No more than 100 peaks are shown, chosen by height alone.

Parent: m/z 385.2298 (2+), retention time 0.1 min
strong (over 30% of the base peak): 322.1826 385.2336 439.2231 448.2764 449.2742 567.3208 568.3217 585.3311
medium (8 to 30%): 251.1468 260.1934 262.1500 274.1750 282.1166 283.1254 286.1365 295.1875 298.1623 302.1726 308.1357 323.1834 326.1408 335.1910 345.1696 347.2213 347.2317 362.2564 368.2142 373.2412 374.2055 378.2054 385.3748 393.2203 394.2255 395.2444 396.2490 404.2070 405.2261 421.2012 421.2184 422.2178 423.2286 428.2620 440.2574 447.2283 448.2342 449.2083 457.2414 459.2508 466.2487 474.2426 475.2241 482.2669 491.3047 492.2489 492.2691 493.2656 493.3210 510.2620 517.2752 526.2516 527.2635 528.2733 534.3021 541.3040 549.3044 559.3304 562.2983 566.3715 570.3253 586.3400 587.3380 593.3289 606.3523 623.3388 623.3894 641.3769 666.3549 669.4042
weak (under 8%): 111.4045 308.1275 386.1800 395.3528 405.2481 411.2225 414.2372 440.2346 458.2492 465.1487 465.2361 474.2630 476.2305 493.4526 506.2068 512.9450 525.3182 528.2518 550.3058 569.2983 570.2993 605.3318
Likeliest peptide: ALHTSLK [very likely, 95%]
Chemical formula: C34H60N10O10; Organism: Homo sapiens; Observed mass: 768.445 Da; Order not fixed by the main ion series: A1-L2
Explained peaks:
260.1934  y2
322.1826  b3
323.1834  b3 iso1
326.1408  internal-HTS
347.2317  y3
405.2261  b4-H2O
423.2286  b4
439.2231  internal-LHTS
448.2764  y4
482.2669  a5
492.2489  b5-H2O
510.2620  b5
567.3208  y5-H2O
585.3311  y5
586.3400  y5 iso1
587.3380  y5 iso2
605.3318  b6-H2O
623.3388  b6

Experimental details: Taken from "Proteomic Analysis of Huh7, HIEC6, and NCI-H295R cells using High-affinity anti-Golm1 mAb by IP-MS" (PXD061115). Taxonomy: Homo sapiens. Sample details: strain: NCI-H295R; treatment: control IgG pull-down; extract: immunoprecipitation. Proteins were cut into peptides with trypsin. Mass spectrometer: Bruker Daltonics timsTOF series.